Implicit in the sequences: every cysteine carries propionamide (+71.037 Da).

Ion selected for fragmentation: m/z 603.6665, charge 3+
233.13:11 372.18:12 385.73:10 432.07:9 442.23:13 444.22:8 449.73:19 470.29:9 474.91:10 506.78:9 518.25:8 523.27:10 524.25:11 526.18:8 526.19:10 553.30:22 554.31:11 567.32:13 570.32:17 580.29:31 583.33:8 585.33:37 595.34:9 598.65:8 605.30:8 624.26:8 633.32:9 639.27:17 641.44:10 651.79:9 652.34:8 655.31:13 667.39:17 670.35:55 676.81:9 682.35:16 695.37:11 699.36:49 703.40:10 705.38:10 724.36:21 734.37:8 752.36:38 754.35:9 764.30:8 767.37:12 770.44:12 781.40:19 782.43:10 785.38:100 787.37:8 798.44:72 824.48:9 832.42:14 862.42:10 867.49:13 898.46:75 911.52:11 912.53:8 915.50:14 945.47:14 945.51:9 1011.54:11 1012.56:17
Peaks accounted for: y5 (583.33), y6 (670.35), y7 (785.38), y8 (898.46), y8++ (449.73), y9 (1011.54), b4 (470.29), b5 (585.33), b6 (699.36), b7 (798.44), b8 (911.52), b10++ (570.32), y6-H2O (652.34), y7-H2O (767.37), y14-NH3++ (782.43), b5-H2O (567.32), b6-NH3 (682.35), b7-NH3 (781.40), internal LDNV (442.23)
Candidate: DLKLDNVLLDSEGHIK
Estimated confidence: secure, 99%
Chemical formula: C79H133N21O27
Calculated mass: 1807.9680 Da
Cleavages seen: 8 of 15
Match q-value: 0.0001
Protein: Protein kinase C iota type (PRKCI, P41743)
Location: 378-393
Protein's organism: Homo sapiens
Observed mass: 1807.978 Da

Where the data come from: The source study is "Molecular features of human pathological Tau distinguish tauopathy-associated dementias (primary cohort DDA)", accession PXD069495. Sample species: Homo sapiens. Enzymatic digestion was performed using trypsin. The instrument was timsTOF Pro.